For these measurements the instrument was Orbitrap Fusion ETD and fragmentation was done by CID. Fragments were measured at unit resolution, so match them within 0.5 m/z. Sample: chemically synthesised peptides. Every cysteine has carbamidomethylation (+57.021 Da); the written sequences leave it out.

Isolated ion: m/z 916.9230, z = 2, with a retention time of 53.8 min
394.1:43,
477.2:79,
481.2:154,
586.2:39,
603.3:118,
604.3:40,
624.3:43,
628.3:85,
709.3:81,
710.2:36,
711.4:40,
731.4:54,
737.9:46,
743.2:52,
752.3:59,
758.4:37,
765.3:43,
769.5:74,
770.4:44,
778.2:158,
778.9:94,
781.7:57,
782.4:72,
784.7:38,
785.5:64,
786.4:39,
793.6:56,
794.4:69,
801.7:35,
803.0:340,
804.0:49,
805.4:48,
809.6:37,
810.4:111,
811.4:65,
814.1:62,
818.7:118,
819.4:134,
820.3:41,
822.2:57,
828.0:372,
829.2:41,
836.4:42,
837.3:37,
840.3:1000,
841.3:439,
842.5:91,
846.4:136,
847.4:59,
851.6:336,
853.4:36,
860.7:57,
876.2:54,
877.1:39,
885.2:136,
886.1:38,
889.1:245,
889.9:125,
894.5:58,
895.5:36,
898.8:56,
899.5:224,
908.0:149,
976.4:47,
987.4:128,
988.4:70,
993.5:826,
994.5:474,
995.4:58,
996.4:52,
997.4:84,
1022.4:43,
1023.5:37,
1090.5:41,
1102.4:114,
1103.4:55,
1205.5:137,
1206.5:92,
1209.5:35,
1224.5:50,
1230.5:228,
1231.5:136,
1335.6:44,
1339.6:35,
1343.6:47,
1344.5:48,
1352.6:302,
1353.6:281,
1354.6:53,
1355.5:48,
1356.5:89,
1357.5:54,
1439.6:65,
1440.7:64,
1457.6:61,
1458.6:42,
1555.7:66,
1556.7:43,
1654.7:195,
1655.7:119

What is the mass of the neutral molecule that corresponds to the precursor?
Result 1831.831 Da; calc: (m/z − 1.00728) × 2.

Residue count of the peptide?
Number of residues: 15.

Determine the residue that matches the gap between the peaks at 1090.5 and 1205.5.
The two peaks differ by 115.0; this matches aspartate (D), residue mass 115.0.

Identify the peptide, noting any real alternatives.
VEFNLKDFPDFSM(+15.99)DL
Chance of being right: 99%
Other contenders: none close

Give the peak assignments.
394.1,y3
481.2,y4
586.2,b5-NH3
603.3,b5
604.3,b5 13C
628.3,y5
731.4,b6
743.2,y6
803.0,y13++
822.2,y7-H2O
840.3,y7
841.3,y7 13C
846.4,b7
847.4,b7 13C
851.6,b14++
908.0,precursor-H2O++
976.4,b8-NH3
987.4,y8
988.4,y8 13C
993.5,b8
994.5,b8 13C
1090.5,b9
1102.4,y9
1103.4,y9 13C
1205.5,b10
1206.5,b10 13C
1230.5,y10
1231.5,y10 13C
1335.6,b11-NH3
1343.6,y11
1344.5,y11 13C
1352.6,b11
1353.6,b11 13C
1457.6,y12
1458.6,y12 13C

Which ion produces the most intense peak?
At m/z 840.3: y7, corresponding to the last 7 residues (PDFSMDL), charge 1+.

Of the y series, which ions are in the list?
y3, y4, y5, y6, y7, y8, y9, y10, y11, y12 and y13.